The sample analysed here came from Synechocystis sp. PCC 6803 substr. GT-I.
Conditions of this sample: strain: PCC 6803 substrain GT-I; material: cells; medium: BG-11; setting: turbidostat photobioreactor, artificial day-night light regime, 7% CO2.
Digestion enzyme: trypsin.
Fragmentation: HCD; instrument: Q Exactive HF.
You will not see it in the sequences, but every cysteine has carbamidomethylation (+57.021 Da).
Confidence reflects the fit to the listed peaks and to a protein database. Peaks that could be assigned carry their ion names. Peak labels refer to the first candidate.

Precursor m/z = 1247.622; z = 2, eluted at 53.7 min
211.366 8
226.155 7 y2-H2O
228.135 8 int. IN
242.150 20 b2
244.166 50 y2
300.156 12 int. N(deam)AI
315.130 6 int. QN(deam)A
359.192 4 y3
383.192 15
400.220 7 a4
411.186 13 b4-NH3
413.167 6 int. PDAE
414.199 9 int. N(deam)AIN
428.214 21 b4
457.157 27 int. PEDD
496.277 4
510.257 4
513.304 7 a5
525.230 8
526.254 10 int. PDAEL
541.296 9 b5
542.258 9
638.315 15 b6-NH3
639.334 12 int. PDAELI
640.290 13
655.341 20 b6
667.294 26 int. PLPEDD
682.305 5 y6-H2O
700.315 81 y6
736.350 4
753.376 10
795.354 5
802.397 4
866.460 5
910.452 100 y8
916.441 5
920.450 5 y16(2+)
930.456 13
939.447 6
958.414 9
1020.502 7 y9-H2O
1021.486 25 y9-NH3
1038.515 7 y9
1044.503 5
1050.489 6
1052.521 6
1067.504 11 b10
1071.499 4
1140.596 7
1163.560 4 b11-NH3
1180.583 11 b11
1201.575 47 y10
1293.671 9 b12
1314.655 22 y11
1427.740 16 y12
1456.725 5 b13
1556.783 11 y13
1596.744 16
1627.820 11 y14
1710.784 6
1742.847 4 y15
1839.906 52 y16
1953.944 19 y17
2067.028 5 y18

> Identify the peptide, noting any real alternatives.
IQN(deam)AINPDAELIYQPLPEDDPK 90%

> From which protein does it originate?
UDP-glucuronate decarboxylase (rfbB, P74036), residues 269 to 290.

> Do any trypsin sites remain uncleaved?
Missed cleavages: none.